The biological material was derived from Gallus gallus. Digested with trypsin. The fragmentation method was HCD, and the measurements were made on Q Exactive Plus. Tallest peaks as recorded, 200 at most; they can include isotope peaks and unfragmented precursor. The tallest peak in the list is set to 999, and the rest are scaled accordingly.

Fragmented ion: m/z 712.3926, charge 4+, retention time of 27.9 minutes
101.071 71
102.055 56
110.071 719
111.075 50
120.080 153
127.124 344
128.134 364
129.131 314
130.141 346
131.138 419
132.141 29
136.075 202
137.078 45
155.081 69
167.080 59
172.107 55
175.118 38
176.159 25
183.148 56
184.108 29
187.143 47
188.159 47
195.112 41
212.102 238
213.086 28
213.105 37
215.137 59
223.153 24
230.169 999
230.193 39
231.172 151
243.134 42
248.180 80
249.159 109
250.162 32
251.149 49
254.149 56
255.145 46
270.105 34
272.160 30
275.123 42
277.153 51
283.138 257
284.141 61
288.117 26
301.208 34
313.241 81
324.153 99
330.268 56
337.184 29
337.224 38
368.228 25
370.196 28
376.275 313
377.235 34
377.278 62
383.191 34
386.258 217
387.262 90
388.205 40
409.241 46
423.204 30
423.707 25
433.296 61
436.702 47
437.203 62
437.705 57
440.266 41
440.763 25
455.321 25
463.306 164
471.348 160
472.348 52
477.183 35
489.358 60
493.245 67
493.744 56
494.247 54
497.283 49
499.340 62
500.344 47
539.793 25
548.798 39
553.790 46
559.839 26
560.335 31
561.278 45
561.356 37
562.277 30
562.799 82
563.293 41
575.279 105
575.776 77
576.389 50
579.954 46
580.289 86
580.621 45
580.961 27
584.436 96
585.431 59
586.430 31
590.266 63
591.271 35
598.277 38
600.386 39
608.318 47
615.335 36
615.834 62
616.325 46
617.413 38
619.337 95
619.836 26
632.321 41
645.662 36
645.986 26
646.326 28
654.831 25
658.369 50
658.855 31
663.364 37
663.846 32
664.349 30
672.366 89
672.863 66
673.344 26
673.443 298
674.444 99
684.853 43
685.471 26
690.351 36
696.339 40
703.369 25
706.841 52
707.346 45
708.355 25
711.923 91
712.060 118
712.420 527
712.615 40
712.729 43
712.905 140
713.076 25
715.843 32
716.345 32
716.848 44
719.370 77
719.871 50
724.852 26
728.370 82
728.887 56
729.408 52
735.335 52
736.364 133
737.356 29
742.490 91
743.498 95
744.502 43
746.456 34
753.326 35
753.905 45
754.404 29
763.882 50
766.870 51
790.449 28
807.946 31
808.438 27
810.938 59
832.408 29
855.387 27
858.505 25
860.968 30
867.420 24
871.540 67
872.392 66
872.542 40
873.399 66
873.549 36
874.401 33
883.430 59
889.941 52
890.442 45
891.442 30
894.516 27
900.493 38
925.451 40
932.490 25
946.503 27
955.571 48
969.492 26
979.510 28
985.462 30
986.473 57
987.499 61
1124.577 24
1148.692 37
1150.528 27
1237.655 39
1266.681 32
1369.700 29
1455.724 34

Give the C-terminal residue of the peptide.
Residue: lysine (K).

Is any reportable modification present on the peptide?
Yes, modified as follows: a TMT 6/10/11-plex tag on the N-terminus and a TMT 6/10/11-plex tag on K22.

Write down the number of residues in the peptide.
The peptide has 22 residues.

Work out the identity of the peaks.
376.28: y1 +K(+229.16)
463.31: y2 +S
576.39: y3 +L
673.44: y4 +P
337.22: y4^2
955.57: y7 +PGQ
658.37: b4
900.49: b6 +LE
1124.58: b8 +SH
562.80: b8^2
1237.66: b9 +L
619.34: b9^2
684.85: b10^2 +M
1455.72: b11 +S
728.37: b11^2
889.94: b14^2 +PPE
223.15: y2-H2O^2
553.79: b8-H2O^2
719.37: b11-H2O^2
283.14: int PGQ
324.15: int PPE
101.07: immonium Q
102.06: immonium E
110.07: immonium H
230.17: whole tag
127.12: tag reporter
128.13: tag reporter
129.13: tag reporter
130.14: tag reporter
131.14: tag reporter
111.08: immonium H isotope
132.14: tag reporter isotope
231.17: whole tag isotope
284.14: int PGQ isotope
377.28: y1 isotope
619.84: b9^2 isotope
674.44: y4 isotope
719.87: b11-H2O^2 isotope
890.44: b14^2 isotope

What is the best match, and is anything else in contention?
(+229.16)-VNQSLESHLMSPPEIPGQPLSK(+229.16)
How sure: 99%
Other candidates: none

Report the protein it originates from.
Eukaryotic translation initiation factor 4E nuclear import factor 1 (EIF4ENIF1, A0A8V0ZTU2), residues 525 to 546.